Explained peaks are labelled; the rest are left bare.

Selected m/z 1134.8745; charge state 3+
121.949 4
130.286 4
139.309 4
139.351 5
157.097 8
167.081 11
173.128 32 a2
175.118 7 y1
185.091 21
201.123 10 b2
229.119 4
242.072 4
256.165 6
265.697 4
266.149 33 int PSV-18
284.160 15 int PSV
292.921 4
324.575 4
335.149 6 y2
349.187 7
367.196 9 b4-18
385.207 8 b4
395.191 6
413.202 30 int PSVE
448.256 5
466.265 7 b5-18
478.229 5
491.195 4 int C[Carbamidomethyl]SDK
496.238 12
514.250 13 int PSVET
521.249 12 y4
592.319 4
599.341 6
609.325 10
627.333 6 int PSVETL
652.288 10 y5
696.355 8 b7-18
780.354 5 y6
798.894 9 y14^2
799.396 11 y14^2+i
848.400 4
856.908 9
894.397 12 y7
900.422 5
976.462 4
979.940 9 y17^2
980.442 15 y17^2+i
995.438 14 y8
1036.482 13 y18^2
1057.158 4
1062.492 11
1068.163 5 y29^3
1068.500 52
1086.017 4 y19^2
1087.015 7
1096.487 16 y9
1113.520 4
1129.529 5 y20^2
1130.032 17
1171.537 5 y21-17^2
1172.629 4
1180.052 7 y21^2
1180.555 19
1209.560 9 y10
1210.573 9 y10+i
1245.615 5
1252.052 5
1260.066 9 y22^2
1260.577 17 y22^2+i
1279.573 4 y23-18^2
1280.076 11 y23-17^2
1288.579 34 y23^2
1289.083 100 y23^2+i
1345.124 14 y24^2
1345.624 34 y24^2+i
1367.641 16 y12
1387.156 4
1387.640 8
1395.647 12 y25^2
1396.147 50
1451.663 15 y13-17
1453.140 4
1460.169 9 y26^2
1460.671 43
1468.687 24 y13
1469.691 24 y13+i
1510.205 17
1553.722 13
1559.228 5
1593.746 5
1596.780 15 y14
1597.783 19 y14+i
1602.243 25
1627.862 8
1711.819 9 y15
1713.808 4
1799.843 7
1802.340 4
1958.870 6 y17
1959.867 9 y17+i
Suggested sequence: SLPSVETLGC[Carbamidomethyl]TSVIC[Carbamidomethyl]SDKTGTLTTNQMSVC[Carbamidomethyl]R - 99%
Formula: C137H236N40O52S4
Monoisotopic mass: 3401.5935 Da
Matched intensity: 60%
Bonds covered: 25 of 30
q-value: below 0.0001
Measured neutral mass: 3401.602 Da
Residues the ladder does not order: S1-L2, P3-S4, C15-S16, G20-T21, S28-V29

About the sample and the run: The sample was prepared from Homo sapiens. Adenovirus-expressed TMEM55B-WT-GFP or P66A-GFP in U2OS cells, ±300 µM NaAsO2 for 2 h; GFP-Trap immunoprecipitation, SDS-PAGE gel bands, TCEP/chloroacetamide, chymotrypsin digestion; nanoLC (Ultimate 3000) on Orbitrap Fusion Lumos; Mascot/Proteome Discoverer label-free AUC. Recorded for this sample: strain: U2OS; material: cells; genotype: overexpression of TMEM55B-GFP; extract: GFP immunoprecipitation, gel bands. The instrument was Orbitrap Fusion Lumos, and the fragmentation method was HCD.